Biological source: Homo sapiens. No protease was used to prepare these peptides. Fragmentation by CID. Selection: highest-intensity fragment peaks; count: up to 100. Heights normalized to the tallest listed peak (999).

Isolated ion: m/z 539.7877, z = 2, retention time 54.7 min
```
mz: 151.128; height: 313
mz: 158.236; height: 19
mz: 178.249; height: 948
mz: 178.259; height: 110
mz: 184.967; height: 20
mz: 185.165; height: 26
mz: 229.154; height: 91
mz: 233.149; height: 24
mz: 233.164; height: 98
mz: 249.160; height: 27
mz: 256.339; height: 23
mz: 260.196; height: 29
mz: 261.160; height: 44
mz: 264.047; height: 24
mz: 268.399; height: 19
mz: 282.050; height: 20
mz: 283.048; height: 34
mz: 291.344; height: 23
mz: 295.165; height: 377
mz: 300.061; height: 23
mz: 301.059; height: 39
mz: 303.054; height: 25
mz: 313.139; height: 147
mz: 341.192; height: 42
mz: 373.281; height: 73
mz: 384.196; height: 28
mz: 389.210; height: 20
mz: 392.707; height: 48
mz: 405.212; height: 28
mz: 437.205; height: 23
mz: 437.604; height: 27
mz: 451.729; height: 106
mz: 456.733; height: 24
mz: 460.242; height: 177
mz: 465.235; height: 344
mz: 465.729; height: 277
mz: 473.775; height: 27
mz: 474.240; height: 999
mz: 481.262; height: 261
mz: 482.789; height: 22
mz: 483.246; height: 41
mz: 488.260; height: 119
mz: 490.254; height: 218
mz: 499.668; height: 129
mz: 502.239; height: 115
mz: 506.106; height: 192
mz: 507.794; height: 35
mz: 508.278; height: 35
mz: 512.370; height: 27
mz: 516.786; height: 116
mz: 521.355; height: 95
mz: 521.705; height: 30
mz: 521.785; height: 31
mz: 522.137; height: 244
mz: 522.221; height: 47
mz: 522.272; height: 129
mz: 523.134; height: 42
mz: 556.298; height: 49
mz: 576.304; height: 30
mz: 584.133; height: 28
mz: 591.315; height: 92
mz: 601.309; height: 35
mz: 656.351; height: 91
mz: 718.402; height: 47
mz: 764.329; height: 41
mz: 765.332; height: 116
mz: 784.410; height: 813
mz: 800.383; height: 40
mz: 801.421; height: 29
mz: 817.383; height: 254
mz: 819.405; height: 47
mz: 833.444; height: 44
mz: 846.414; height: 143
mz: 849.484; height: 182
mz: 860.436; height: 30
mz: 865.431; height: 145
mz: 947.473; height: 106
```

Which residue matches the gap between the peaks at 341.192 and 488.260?
A gap of 147.068 fits phenylalanine (F), residue mass 147.068.

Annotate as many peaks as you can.
295.165 (y2 +YL), 591.315 (y5 +PAQ), 341.192 (b3 +SPR), 488.260 (b4 +F), 656.351 (b6 +PA), 784.410 (b7 +Q), 392.707 (b7++), 947.473 (b8 +Y), 474.240 (b8++), 405.212 (y3-H2O), 384.196 (b7-NH3++), 465.235 (b8-H2O++), 465.729 (b8-NH3++)

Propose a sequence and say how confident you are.
SPRFPAQYL 99%

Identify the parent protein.
Superkiller complex protein 2 (SKIC2, Q15477), residues 1017 to 1025.

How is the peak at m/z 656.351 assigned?
The peak at m/z 656.351 is the ion b6, which here means the first 6 residues (SPRFPA), charge 1+.